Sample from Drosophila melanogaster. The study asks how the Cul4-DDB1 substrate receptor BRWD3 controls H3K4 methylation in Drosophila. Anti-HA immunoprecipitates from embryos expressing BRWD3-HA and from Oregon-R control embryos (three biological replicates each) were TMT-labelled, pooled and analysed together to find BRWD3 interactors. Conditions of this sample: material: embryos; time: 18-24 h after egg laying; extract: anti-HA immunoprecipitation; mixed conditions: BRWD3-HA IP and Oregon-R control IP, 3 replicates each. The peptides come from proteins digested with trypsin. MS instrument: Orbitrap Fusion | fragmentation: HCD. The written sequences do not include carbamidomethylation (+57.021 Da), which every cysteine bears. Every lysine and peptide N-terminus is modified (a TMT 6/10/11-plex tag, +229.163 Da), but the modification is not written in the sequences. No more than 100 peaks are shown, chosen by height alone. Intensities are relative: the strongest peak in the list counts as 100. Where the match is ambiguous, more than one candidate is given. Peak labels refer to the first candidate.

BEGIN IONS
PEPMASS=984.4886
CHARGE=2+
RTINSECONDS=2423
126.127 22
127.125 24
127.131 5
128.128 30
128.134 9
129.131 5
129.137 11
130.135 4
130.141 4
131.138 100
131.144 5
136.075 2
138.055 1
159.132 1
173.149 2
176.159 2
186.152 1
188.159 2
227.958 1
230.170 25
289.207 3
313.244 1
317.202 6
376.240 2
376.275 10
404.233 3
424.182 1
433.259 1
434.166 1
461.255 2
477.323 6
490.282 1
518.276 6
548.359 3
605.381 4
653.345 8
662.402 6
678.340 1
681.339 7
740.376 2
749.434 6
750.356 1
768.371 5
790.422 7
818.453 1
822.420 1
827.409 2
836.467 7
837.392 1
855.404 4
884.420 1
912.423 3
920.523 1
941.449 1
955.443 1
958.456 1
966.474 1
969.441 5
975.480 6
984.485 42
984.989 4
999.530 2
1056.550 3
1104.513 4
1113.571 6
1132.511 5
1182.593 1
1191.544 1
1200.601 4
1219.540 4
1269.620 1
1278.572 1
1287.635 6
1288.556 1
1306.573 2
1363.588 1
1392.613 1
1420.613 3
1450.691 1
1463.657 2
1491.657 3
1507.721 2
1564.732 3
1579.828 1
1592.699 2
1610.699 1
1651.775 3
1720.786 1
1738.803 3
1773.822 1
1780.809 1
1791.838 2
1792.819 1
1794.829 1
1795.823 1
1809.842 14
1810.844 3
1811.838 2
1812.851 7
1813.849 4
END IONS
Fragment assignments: 376.28 y1 +K, 477.32 y2 +T, 548.36 y3 +A, 605.38 y4 +G, 662.40 y5 +G, 749.43 y6 +S, 836.47 y7 +S, 999.53 y8 +Y, 1056.55 y9 +G, 1113.57 y10 +G, 1200.60 y11 +S, 1287.64 y12 +S, 1450.69 y13 +Y, 1507.72 y14 +G, 1564.73 y15 +G, 1651.78 y16 +S, 317.20 b1 +S, 404.23 b2 +S, 461.26 b3 +G, 518.28 b4 +G, 681.34 b5 +Y, 768.37 b6 +S, 855.40 b7 +S, 912.42 b8 +G, 969.44 b9 +G, 1132.51 b10 +Y, 1219.54 b11 +S, 1306.57 b12 +S, 1363.59 b13 +G, 1420.61 b14 +G, 1491.66 b15 +A, 1592.70 b16 +T, 818.45 y7-H2O, 1182.59 y11-H2O, 1269.62 y12-H2O, 750.36 b6-H2O, 837.39 b7-H2O, 1288.56 b12-H2O, 289.21 a1, 376.24 a2, 433.26 a3, 490.28 a4, 653.35 a5, 740.38 a6, 827.41 a7, 941.45 a9, 1104.51 a10, 1191.54 a11, 1278.57 a12, 1392.61 a14, 1463.66 a15, 975.48 prec-H2O^2+, 984.49 prec^2+, 136.08 immonium Y, 230.17 tag ion, 126.13 reporter, 127.13 reporter, 127.13 reporter, 128.13 reporter, 128.13 reporter, 129.13 reporter, 129.14 reporter, 130.14 reporter, 130.14 reporter, 131.14 reporter, 131.14 reporter, 984.99 prec^2+ 13C
Sequences that fit:
- SSGGYSSGGYSSGGATK [0.99]
Mods: only the fixed ones; Calculated monoisotopic mass: 1966.9638 Da; Matched intensity: 87%; Measured neutral mass: 1966.963 Da; Order not shown by the fragments: none